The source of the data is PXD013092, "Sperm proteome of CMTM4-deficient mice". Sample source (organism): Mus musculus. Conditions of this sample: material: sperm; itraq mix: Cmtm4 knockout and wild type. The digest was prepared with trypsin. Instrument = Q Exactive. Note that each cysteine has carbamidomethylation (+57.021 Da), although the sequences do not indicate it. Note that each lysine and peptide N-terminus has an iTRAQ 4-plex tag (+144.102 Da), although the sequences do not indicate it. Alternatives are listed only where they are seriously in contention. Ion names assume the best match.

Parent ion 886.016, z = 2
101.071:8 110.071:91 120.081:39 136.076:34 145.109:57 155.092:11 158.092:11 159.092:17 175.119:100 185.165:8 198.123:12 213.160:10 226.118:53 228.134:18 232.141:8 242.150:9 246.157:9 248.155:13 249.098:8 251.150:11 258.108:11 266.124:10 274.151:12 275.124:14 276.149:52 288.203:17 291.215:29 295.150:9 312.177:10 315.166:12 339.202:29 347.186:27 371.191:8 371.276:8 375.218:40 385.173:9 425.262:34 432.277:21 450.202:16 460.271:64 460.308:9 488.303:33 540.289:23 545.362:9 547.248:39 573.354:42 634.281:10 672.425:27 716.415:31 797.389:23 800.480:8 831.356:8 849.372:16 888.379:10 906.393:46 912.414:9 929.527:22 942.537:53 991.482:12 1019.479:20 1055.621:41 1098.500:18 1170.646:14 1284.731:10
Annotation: 175.119 [y1]; 942.537 [y9]; 1055.621 [y10]; 1170.646 [y11]; 276.149 [b1]; 375.218 [b2]; 488.303 [b3]; 716.415 [b5]; 158.092 [y1-NH3]; 248.155 [a1]; 460.308 [a3]; 315.166 [SQV internal]; 101.071 [immonium Q]; 145.109 [intact tag]
Best candidate: MVLLDLPSIGSQVVR [99%]
Modified residues: only the fixed ones | Chemical formula: C76[13C]3H139N20[15N]O22S | Monoisotopic mass: 1770.0195 Da | Backbone bonds with an ion: 7 of 14 | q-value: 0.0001 | Source protein: Vacuolar protein sorting-associated protein 53 homolog (Vps53, Q8CCB4) | Species: Mus musculus | Measured neutral mass: 1770.017 Da | Residues the ladder does not order: P7-V14